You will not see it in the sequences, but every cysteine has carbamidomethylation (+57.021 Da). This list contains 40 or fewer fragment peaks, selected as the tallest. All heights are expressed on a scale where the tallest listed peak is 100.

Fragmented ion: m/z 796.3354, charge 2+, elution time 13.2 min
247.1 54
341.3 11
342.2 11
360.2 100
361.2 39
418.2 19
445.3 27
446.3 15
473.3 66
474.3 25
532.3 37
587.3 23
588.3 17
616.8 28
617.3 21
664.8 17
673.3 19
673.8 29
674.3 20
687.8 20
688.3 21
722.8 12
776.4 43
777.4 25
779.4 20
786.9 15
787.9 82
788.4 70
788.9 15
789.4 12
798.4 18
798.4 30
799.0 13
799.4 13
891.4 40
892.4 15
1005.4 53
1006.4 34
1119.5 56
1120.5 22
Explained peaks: 418.2 -> y3 +ENR; 532.3 -> y4 +N; 776.4 -> y6 +DE; 891.4 -> y7 +D; 1005.4 -> y8 +N; 1119.5 -> y9 +N; 616.8 -> y10^2 +L; 247.1 -> b2 +MD; 360.2 -> b3 +L; 473.3 -> b4 +L; 587.3 -> b5 +N; 342.2 -> b3-18; 798.4 -> b7-18; 445.3 -> a4; 673.3 -> y11^2 or a6; 474.3 -> b4 iso1; 777.4 -> y6 iso1; 892.4 -> y7 iso1; 1006.4 -> y8 iso1; 1120.5 -> y9 iso1
Match: MDLLNNDDENENR (confidence 99%)
Mods: none | Calculated mass: 1590.6580 Da | Error: -1.1 ppm | Bonds covered: 8 of 12 | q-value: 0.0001 | Source protein: GTP-binding protein YPT53 (YPT53, P36019) | Protein positions: 127-139 | Organism: Saccharomyces cerevisiae | Precursor neutral mass: 1590.656 Da | Residues the ladder does not order: M1-D2, D8-E9, E11-R13

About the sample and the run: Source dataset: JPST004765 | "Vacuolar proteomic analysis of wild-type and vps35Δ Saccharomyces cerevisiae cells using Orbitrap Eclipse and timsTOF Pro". The material is from Saccharomyces cerevisiae. The sample: strain: BY4741; material: isolated vacuoles; genotype: vps35 deletion; time: stationary phase. The proteins had been digested by trypsin. Fragments were measured at unit resolution, so match them within 0.5 m/z.